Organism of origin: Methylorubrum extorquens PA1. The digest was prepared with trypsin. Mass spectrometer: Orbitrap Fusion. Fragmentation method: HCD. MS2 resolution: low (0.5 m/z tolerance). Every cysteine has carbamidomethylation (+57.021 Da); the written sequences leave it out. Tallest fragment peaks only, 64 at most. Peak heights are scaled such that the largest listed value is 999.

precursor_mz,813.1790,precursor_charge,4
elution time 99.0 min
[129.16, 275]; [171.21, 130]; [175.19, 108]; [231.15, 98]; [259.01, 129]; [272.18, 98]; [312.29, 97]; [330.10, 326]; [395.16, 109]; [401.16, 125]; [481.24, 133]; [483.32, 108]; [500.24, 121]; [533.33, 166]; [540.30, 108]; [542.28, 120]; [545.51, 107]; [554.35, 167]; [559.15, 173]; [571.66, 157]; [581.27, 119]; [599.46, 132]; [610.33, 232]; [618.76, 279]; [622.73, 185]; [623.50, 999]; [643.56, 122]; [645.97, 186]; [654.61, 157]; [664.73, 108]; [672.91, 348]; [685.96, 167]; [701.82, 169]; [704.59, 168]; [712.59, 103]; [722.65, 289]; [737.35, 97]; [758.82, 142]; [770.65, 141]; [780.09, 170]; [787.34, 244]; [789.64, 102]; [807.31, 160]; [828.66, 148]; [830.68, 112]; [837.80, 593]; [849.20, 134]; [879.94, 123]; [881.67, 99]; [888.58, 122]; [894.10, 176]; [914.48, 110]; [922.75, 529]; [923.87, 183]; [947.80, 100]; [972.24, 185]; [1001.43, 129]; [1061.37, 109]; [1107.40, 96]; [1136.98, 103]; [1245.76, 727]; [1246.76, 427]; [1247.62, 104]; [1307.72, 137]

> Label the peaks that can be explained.
175.19  y1 +R
888.58  y7
1001.43  y8 +L
1245.76  y10 +PF
623.50  y10^2
672.91  y11^2 +V
722.65  y12^2 +V
837.80  y14^2 +TE
894.10  y15^2 +L
922.75  y16^2 +G
972.24  y17^2 +V
1136.98  y20^2 +EEA
533.33  b5
1107.40  b10
554.35  b10^2
618.76  b11^2 +E
1307.72  b12 +A
654.61  b12^2
312.29  b3-17
780.09  b15-18^2
1246.76  y10 isotope

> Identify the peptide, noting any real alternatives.
KVTGFTNTEEEAVGLTEVVPFLVEDELKR
P(correct): 0.99

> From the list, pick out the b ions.
b5, b10, b11 and b12.